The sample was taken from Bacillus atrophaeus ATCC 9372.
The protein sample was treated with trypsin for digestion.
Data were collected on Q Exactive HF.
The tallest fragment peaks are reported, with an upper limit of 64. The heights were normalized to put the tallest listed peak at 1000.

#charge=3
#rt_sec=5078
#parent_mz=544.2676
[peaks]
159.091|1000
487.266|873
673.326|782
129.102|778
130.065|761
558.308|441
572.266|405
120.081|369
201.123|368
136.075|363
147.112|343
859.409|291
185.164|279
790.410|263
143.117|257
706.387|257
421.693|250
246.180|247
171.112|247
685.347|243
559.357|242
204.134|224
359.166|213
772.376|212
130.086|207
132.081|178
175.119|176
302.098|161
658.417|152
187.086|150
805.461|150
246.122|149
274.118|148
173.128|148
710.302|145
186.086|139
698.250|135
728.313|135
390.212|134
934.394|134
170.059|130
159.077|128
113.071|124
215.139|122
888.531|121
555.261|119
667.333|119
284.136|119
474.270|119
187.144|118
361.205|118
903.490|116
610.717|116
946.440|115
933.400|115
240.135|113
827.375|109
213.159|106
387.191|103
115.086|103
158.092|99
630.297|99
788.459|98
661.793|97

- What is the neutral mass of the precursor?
  1629.781 Da. Working: subtract the proton mass 1.00728 from the m/z, then multiply by 3.

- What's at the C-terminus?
  That is lysine (K).

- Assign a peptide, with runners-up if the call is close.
    AAKDGEISWDAPWGK (prob. 99%)

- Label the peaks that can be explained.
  [(147.112, "y1"), (204.134, "y2"), (390.212, "y3"), (487.266, "y4"), (558.308, "y5"), (673.326, "y6"), (859.409, "y7"), (946.440, "y8"), (572.266, "b6"), (685.347, "b7"), (772.376, "b8"), (129.102, "y1-18"), (130.086, "y1-17"), (421.693, "y7-17^2"), (667.333, "b7-18"), (115.086, "a2"), (302.098, "internal DGE"), (159.091, "W immonium")]

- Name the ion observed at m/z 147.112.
  That's y1 at m/z 147.112, in other words the last residue (K), charge 1+.

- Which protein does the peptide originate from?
  Cysteine--tRNA ligase (cysS, A0ABM5M3E5), residues 186 to 200.